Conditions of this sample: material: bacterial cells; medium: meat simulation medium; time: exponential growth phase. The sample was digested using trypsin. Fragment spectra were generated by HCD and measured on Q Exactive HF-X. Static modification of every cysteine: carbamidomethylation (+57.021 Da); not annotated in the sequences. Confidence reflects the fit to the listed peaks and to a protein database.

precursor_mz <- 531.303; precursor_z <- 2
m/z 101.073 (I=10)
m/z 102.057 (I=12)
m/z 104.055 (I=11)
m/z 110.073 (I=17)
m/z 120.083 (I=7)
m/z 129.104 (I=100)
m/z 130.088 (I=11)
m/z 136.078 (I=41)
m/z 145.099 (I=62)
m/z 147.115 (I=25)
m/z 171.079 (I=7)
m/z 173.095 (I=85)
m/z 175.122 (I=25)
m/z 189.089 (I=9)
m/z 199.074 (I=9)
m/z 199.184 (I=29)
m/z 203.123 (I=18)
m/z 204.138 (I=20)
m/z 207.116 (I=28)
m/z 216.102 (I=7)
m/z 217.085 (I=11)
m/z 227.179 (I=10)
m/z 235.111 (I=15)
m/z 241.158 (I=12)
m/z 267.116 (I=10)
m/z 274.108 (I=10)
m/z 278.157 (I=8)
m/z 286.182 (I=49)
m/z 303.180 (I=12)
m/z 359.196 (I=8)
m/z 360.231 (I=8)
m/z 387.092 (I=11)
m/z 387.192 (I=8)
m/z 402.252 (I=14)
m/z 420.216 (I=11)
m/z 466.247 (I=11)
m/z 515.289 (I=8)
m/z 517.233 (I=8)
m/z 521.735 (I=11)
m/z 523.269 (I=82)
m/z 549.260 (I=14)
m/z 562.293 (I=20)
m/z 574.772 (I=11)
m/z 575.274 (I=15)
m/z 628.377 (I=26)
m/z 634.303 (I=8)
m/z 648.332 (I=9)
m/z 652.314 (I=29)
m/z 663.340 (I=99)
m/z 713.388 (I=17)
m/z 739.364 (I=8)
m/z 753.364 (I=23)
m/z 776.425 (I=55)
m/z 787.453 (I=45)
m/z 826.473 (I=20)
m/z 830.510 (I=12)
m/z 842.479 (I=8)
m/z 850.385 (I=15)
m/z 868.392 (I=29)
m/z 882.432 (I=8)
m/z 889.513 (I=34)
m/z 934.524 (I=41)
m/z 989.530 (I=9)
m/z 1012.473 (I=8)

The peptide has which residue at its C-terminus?
The residue is lysine (K).

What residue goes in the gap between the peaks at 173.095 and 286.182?
Spacing 113.087 -> leucine or isoleucine (L/I), residue mass 113.084.

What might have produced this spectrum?
- TALITSDNVK (confident)

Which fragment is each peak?
y_1 at 147.115, y_3 at 360.231, y_5 at 562.293, y_6 at 663.340, y_7 at 776.425, y_8 at 889.513, b_2 at 173.095, b_3 at 286.182, y_1-H2O at 129.104, y_1-NH3 at 130.088, a_2 at 145.099
Further peaks fit a co-eluting peptide: LKSEGLVDTEGYQR, 3+, precursor 532.28. Ions: y_1 at 175.122, y_2 at 303.180, y_3 at 466.247, b_5 at 515.289, y_4 at 523.269, b_6 at 628.377, y_5 at 652.314, y_6 at 753.364, b_8 at 842.479, y_7 at 868.392